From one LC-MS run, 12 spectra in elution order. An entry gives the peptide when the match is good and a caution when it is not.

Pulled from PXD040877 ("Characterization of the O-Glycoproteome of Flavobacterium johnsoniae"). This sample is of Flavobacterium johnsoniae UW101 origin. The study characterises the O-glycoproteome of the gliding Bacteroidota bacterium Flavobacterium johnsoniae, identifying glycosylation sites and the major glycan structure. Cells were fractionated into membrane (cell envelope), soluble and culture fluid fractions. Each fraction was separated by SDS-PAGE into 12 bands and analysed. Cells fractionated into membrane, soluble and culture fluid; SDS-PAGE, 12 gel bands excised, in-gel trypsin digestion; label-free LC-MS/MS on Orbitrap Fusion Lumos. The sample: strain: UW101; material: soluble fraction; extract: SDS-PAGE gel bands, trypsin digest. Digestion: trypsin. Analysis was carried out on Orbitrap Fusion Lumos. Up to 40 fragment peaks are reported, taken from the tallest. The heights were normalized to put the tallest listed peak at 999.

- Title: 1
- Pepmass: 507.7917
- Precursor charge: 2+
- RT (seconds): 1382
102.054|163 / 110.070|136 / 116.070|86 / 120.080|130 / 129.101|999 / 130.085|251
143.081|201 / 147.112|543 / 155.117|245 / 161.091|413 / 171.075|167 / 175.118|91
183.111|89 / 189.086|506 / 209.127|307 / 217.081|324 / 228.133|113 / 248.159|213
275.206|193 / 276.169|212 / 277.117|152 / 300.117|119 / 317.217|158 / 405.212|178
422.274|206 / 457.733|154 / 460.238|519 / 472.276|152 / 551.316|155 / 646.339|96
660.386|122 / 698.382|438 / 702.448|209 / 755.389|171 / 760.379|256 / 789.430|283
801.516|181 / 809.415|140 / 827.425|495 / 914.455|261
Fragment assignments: [(147.112, "y1 +K"), (317.217, "y3 +GI"), (660.386, "y6 +TLE"), (789.430, "y7 +E"), (755.389, "b7"), (129.101, "y1-H2O"), (130.085, "y1-NH3"), (209.127, "b2-NH3"), (551.316, "b5-H2O"), (472.276, "int(KETL)"), (102.054, "immonium E")]
What it could be:
  (+26)-AKETLEGIK (high, 85%)
Error: -6.8 ppm

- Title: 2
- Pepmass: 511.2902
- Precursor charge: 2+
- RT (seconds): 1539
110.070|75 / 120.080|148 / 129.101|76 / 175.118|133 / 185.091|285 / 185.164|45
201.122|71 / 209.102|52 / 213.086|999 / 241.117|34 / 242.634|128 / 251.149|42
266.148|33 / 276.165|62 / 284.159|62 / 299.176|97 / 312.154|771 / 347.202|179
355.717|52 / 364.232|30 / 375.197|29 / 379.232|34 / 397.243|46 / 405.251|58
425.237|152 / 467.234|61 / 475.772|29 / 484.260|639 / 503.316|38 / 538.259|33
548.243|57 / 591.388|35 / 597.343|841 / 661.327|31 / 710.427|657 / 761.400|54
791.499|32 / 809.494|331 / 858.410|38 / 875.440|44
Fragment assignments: [(175.118, "y1 +R"), (276.165, "y2 +T"), (347.202, "y3 +A"), (484.260, "y4 +H"), (242.634, "y4++"), (597.343, "y5 +I"), (299.176, "y5++"), (710.427, "y6 +I"), (355.717, "y6++"), (809.494, "y7 +V"), (405.251, "y7++"), (213.086, "b2 +(+26)-AD"), (312.154, "b3 +V"), (425.237, "b4 +I"), (467.234, "y4-NH3"), (185.091, "a2"), (284.159, "a3"), (397.243, "a4"), (209.102, "int(HA)"), (251.149, "int(IH)"), (364.232, "int(IIH)"), (110.070, "immonium H")]
What it could be:
  (+26)-ADVIIHATR (high, 85%)
Error: -5.7 ppm

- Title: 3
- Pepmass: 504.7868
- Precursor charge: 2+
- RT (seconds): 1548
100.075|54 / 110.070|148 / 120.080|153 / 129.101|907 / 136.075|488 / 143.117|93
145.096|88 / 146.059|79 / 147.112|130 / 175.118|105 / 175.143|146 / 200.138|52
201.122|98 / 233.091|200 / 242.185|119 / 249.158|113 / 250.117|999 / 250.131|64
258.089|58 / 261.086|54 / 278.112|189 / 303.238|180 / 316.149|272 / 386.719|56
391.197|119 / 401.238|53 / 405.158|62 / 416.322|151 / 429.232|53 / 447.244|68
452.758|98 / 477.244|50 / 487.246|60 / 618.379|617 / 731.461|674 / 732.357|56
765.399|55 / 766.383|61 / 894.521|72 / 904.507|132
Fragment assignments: [(147.112, "y1 +K"), (303.238, "y2 +K(me2)"), (416.322, "y3 +L"), (618.379, "y5 +SD"), (731.461, "y6 +I"), (894.521, "y7 +Y"), (278.112, "b2 +NY"), (391.197, "b3 +I"), (129.101, "y1-H2O"), (261.086, "b2-NH3"), (250.117, "a2"), (201.122, "int(IS)"), (316.149, "int(ISD)"), (429.232, "int(ISDL)"), (136.075, "immonium Y")]
What it could be:
  NYISDLK(me2)K (high, 90%)
Error: -6.0 ppm

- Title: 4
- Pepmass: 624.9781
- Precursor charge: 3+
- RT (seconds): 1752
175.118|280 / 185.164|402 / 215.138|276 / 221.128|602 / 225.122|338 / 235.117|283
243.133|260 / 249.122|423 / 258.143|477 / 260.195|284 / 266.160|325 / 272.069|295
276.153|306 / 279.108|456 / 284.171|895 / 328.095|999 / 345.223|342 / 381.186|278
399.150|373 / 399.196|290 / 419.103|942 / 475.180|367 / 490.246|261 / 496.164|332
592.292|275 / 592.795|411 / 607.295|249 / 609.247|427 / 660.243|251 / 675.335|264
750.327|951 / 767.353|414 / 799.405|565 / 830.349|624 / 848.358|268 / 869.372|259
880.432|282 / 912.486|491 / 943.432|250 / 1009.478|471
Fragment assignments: [(284.171, "y2 +HK"), (399.196, "y3 +N(deam)"), (799.405, "y7"), (912.486, "y8 +L"), (848.358, "b7"), (266.160, "y2-H2O"), (381.186, "y3-H2O"), (272.069, "b2-NH3"), (419.103, "b3-NH3"), (660.243, "b5-H2O"), (830.349, "b7-H2O"), (943.432, "b8-H2O")]
What it could be:
  QC(cam)M(ox)IELGILNSAKN(deam)HK (high, 90%)
Error: -5.8 ppm

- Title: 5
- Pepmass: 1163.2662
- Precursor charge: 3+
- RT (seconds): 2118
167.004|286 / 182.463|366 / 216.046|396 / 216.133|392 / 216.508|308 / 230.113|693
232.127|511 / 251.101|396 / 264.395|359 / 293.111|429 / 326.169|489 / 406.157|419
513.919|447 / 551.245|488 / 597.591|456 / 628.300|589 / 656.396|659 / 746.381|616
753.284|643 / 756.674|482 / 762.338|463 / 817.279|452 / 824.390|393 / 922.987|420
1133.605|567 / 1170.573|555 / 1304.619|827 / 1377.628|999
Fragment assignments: [(628.300, "y6"), (1170.573, "y11"), (1133.605, "y22++"), (251.101, "b2 +YS"), (551.245, "b5 +TQA"), (762.338, "b8-H2O"), (230.113, "int(AAS)")]
What it could be:
  YSTQAAASITN(deam)IKGLLINSAIADTQANKHSEGAK (low, 45%)
  YSTQAAASITNIKGLLINSAIADTQANKHSEGAK as its M+1 isotope (very low, 5%)
  YSTQAAASITNIKGLLIN(deam)SAIADTQANKHSEGAK (very low, 5%)
Either deamidation, or the instrument picked a heavier isotope.

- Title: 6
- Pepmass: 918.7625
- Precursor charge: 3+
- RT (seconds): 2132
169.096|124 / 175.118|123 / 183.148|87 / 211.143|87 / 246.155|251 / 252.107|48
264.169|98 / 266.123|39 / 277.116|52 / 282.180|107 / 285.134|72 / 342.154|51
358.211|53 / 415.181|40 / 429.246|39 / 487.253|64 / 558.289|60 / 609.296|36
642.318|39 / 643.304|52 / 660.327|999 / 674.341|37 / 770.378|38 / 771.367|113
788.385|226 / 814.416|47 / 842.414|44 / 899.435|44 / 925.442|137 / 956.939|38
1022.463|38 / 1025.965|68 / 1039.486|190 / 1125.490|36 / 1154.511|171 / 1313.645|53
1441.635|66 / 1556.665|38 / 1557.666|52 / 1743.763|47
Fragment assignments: [(175.118, "y1 +R"), (246.155, "y2 +A"), (660.327, "y6"), (788.385, "y7 +Q"), (925.442, "y8 +H"), (1039.486, "y9 +N"), (1154.511, "y10 +D"), (1441.635, "y12 +C(pam)I"), (1556.665, "y13 +D"), (956.939, "y17++"), (169.096, "b2 +AP"), (282.180, "b3 +L"), (429.246, "b4 +F"), (558.289, "b5 +E"), (842.414, "b7 +FH"), (899.435, "b8 +G"), (1313.645, "b12"), (642.318, "y6-H2O"), (643.304, "y6-NH3"), (770.378, "y7-H2O"), (1022.463, "y9-NH3"), (264.169, "b3-H2O"), (814.416, "a7"), (183.148, "int(PL-CO)"), (211.143, "int(PL)"), (252.107, "int(NH)"), (266.123, "int(HQ)"), (277.116, "int(FE)"), (285.134, "int(FH)"), (342.154, "int(FHG)"), (358.211, "int(PLF)"), (415.181, "int(PSTE)"), (487.253, "int(PLFE)"), (1557.666, "y13 M+1")]
What it could be:
  APLFEFHGLSVDC(pam)IDNHQPSTEAR (moderate, 75%)

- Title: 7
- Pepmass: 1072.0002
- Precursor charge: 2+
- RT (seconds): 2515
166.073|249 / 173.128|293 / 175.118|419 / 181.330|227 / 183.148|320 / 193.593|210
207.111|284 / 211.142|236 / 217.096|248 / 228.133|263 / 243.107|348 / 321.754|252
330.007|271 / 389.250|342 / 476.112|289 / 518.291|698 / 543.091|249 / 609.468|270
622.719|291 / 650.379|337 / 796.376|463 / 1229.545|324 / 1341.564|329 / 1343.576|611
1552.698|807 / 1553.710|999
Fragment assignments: [(175.118, "y1 +R"), (389.250, "y3 +IT"), (518.291, "y4 +E"), (796.376, "y6 +YD"), (1229.545, "y9 +TNW(diox)"), (1343.576, "y10 +N"), (1553.710, "y12 +PI"), (217.096, "b2-H2O"), (207.111, "a2"), (183.148, "int(PI-CO)"), (211.142, "int(PI)"), (228.133, "int(LN)"), (243.107, "int(NQ)")]
What it could be:
  FSLNQPINTNW(diox)YDEITR (low, 40%)

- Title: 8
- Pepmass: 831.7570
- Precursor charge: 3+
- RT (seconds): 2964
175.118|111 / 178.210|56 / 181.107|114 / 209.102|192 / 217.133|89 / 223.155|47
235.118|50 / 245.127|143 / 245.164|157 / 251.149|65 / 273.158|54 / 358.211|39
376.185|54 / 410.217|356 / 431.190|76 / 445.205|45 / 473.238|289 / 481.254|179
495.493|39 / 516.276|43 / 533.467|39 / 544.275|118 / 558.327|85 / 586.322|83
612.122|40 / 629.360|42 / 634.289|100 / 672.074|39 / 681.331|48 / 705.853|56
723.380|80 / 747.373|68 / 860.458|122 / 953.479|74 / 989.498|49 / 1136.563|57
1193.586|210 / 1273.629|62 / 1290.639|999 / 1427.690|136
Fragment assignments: [(175.118, "y1 +R"), (634.289, "y5"), (747.373, "y6 +L"), (860.458, "y7 +L"), (989.498, "y8 +E"), (1136.563, "y9 +F"), (1193.586, "y10 +G"), (1290.639, "y11 +P"), (1427.690, "y12 +H"), (273.158, "b2 +(+26)-VF"), (410.217, "b3 +H"), (481.254, "b4 +A"), (953.479, "b8"), (245.164, "a2"), (181.107, "int(HA-CO)"), (209.102, "int(HA)"), (217.133, "int(PF-CO)"), (223.155, "int(IH-CO)"), (235.118, "int(HP)"), (245.127, "int(PF)"), (251.149, "int(IH)"), (358.211, "int(PFL)"), (376.185, "int(FLD)"), (431.190, "int(PGFE)"), (473.238, "int(PFLD)"), (544.275, "int(PGFEL)"), (586.322, "int(PFLDI)"), (723.380, "int(PFLDIH)")]
What it could be:
  (+26)-VFHAPFLDIHPGFELLGSWER (high, 90%)
Error: -6.0 ppm

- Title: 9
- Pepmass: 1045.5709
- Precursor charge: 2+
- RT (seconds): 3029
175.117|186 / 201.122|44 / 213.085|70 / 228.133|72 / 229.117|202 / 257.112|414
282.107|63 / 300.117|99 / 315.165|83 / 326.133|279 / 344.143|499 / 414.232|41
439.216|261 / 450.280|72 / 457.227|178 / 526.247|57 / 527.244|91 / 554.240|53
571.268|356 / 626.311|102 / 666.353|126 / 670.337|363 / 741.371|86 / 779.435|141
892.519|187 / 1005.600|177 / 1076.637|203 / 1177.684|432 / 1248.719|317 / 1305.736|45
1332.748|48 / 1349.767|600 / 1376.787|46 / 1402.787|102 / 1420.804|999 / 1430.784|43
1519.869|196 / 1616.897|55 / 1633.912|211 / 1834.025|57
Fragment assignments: [(175.117, "y1 +R"), (450.280, "y3 +FK"), (666.353, "y5 +SE"), (779.435, "y6 +L"), (892.519, "y7 +I"), (1005.600, "y8 +I"), (1076.637, "y9 +A"), (1177.684, "y10 +T"), (1248.719, "y11 +A"), (1349.767, "y12 +T"), (1420.804, "y13 +A"), (1519.869, "y14 +V"), (1633.912, "y15 +N"), (1834.025, "y17 +SL"), (257.112, "b2 +(+26)-TE"), (344.143, "b3 +S"), (457.227, "b4 +L"), (571.268, "b5 +N"), (670.337, "b6 +V"), (741.371, "b7 +A"), (1332.748, "y12-NH3"), (1402.787, "y13-H2O"), (1616.897, "y15-NH3"), (326.133, "b3-H2O"), (439.216, "b4-H2O"), (554.240, "b5-NH3"), (229.117, "a2"), (201.122, "int(SL)"), (228.133, "int(LN)"), (315.165, "int(SLN)"), (414.232, "int(SLNV)")]
What it could be:
  (+26)-TESLNVATATAIILSEFKR (high, 90%)
Error: -7.0 ppm

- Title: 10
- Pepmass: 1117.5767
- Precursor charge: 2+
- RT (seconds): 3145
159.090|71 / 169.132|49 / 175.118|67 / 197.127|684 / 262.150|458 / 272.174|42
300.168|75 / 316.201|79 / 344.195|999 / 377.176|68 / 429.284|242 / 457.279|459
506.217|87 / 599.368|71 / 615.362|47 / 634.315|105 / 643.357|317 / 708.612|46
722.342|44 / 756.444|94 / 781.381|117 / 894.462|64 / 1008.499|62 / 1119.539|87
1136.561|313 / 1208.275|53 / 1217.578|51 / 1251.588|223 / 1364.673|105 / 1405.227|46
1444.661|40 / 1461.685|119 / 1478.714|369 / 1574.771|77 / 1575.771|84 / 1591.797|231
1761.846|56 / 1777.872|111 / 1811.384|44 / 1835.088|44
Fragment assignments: [(175.118, "y1 +R"), (262.150, "y2 +S"), (377.176, "y3 +D"), (506.217, "y4 +E"), (634.315, "y5 +K"), (781.381, "y6 +F"), (894.462, "y7 +L"), (1008.499, "y8 +N"), (1136.561, "y9 +Q"), (1251.588, "y10 +D"), (1364.673, "y11 +L"), (1478.714, "y12 +N"), (1591.797, "y13 +L"), (1777.872, "y14 +W"), (197.127, "b2 +(+26)-LG"), (344.195, "b3 +F"), (457.279, "b4 +L"), (643.357, "b5 +W"), (756.444, "b6 +L"), (1119.539, "y9-NH3"), (1461.685, "y12-NH3"), (1574.771, "y13-NH3"), (169.132, "a2"), (316.201, "a3"), (429.284, "a4"), (615.362, "a5"), (272.174, "int(LW-CO)"), (300.168, "int(LW)"), (159.090, "immonium W"), (1575.771, "y13-NH3 M+1")]
What it could be:
  (+26)-LGFLWLNLDQNLFKEDSR (high, 90%)
Error: -6.4 ppm

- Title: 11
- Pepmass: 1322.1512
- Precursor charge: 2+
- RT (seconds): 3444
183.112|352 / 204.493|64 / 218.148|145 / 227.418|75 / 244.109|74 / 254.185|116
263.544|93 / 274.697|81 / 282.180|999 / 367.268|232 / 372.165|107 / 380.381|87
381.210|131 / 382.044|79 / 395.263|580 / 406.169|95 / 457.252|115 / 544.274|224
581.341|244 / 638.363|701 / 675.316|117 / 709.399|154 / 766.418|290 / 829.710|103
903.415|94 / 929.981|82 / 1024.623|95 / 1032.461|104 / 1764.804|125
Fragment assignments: [(218.148, "y2 +AK"), (381.210, "y3 +Y"), (544.274, "y4 +Y"), (675.316, "y5 +M"), (903.415, "y7 +EV"), (1032.461, "y8 +E"), (1764.804, "y15"), (183.112, "b2 +(+26)-VG"), (282.180, "b3 +V"), (395.263, "b4 +I"), (581.341, "b5 +W"), (638.363, "b6 +G"), (709.399, "b7 +A"), (766.418, "b8 +G"), (254.185, "a3"), (367.268, "a4"), (244.109, "int(WG)"), (372.165, "int(WGAG)")]
What it could be:
  (+26)-VGVIWGAGIGGLETFQEEVMYYAK (high, 90%)
Error: -8.0 ppm

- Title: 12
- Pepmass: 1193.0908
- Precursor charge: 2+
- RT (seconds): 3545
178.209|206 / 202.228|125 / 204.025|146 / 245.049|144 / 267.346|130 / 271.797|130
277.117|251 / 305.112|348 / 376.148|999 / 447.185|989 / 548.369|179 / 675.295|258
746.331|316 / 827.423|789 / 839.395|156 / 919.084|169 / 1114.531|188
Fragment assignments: [(827.423, "y7"), (1114.531, "y10 +TAD"), (305.112, "b2 +(+26)-DY"), (376.148, "b3 +A"), (447.185, "b4 +A"), (675.295, "b6 +ID"), (746.331, "b7 +A"), (277.117, "a2")]
What it could be:
  (+26)-DYAAIDALGEILTADPSGYLYK (low, 40%)